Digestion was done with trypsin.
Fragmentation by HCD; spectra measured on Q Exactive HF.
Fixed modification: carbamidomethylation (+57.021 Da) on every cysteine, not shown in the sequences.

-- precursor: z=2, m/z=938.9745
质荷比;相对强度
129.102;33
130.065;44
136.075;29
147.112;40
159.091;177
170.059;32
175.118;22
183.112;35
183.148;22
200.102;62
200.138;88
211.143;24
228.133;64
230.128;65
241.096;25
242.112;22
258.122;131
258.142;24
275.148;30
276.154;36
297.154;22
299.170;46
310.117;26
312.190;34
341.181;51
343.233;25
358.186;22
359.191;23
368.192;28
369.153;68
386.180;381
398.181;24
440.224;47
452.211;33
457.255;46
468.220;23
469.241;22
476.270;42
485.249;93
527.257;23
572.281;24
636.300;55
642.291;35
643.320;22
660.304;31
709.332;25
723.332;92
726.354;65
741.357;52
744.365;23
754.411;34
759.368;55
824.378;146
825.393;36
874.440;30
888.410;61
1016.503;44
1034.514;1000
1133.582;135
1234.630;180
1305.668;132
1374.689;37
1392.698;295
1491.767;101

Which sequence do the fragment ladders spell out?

From precursor m/z 938.9745 and charge 2+, the neutral mass comes to 1875.934 Da.

y ladder from the C-terminus, baseline water + proton = 19.018:
y1 147.112: +128.094 = K
y2 276.154: +129.042 = E
y4 476.270: +200.116 = a mass that would fit L/I + S, or T + V
y5 636.300: +160.030 = C(+57.02)
y6 723.332: +87.032 = S
y7 824.378: +101.046 = T
y9 1034.514: +210.136 = a mass that would fit L/I + P
y10 1133.582: +99.068 = V
y11 1234.630: +101.048 = T
y12 1305.668: +71.038 = A
y13 1392.698: +87.030 = S
y14 1491.767: +99.069 = V
Spacing between the final y ion and MH+: 385.17 = residues not identified by this step

b series, N-terminal end first, starting from the mass of a proton (1.007):
b2 258.122: +257.115 = a mass that would fit A + W, or E + Q
b3 386.180: +128.058 = Q
b4 485.249: +99.069 = V
b5 572.281: +87.032 = S
b6 643.320: +71.039 = A
b7 744.365: +101.045 = T

These steps get as far as (257.115 Da)QVSATV(210.136 Da)TSC(200.116 Da)EK, leaving the gaps open.

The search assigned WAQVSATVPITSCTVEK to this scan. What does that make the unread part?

257.115 = WA (calculated 257.116)
210.136 = PI (calculated 210.137)
200.116 = TV (calculated 200.116)
The peptide's calculated mass is 1875.940 Da.

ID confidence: 99%
Peak labels:
129.102	y1-H2O
147.112	y1
159.091	immonium W
183.148	internal-PI-CO
200.102	internal-AQ
200.138	internal-QV-CO
211.143	internal-PI
228.133	internal-QV
230.128	a2
258.122	b2
258.142	y2-H2O
276.154	y2
299.170	internal-AQV
312.190	internal-PIT
358.186	a3
359.191	internal-VSAT
369.153	b3-NH3
386.180	b3
457.255	a4
468.220	b4-NH3
476.270	y4
485.249	b4
572.281	b5
636.300	y5
643.320	b6
660.304	internal-PITSCT
723.332	y6
726.354	b7-H2O
744.365	b7
824.378	y7
1016.503	y9-H2O
1034.514	y9
1133.582	y10
1234.630	y11
1305.668	y12
1374.689	y13-H2O
1392.698	y13
1491.767	y14